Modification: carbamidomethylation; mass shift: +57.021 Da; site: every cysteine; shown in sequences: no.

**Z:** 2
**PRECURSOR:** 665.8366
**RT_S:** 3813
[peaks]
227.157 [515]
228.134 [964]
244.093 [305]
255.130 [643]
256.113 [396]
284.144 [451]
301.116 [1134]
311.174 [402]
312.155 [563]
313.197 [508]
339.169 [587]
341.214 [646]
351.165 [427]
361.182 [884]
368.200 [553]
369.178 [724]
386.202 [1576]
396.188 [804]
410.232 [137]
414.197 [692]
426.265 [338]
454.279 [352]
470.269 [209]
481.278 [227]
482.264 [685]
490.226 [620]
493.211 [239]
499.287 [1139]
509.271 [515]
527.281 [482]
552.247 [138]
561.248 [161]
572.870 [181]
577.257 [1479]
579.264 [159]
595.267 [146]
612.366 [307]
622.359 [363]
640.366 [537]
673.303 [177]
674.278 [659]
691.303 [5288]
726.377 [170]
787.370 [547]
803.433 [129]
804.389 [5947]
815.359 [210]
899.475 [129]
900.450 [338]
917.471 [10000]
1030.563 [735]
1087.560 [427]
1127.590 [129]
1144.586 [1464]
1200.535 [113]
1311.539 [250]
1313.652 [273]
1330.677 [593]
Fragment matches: [(228.134, "IN internal"), (244.093, "b3+"), (301.116, "b4+"), (361.182, "y3+"), (386.202, "a5+"), (396.188, "b5-H2O+"), (414.197, "b5+"), (490.226, "y4+"), (499.287, "a6+"), (509.271, "b6-H2O+"), (527.281, "b6+"), (577.257, "y5+"), (622.359, "b7-H2O+"), (640.366, "b7+"), (673.303, "y6-H2O+"), (674.278, "y6-NH3+"), (691.303, "y6+"), (787.370, "y7-NH3+"), (804.389, "y7+"), (899.475, "y8-H2O+"), (900.450, "y8-NH3+"), (917.471, "y8+"), (1030.563, "y9+"), (1087.560, "y10+"), (1127.590, "y11-NH3+"), (1144.586, "y11+")]
Sequence: GEGGILINSEGER
Est. probability: 99%
Elemental formula: C54H91N17O22 | Mass error: +4.6 ppm | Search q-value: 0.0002 | Measured neutral mass: 1329.659 Da | Residues whose order the peaks leave open: G1-E2, G11-R13

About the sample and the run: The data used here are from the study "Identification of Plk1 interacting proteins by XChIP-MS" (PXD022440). Derived from Xenopus laevis. The study asks which chromatin-bound and nuclear proteins interact with Polo-like kinase 1 during unperturbed DNA replication in Xenopus egg extracts. Sperm nuclei replicated in extract for 15 or 60 minutes were cross-linked, their chromatin was sheared, and it was immunoprecipitated with anti-Plk1 or pre-immune control serum before shotgun proteomics. Experimental condition: material: chromatin immunoprecipitate from sperm nuclei replicated in egg extract; extract: formaldehyde cross-linked chromatin immunoprecipitation, in-gel tryptic digest. Enzymatic digestion was performed using trypsin. The instrument was TripleTOF 4600.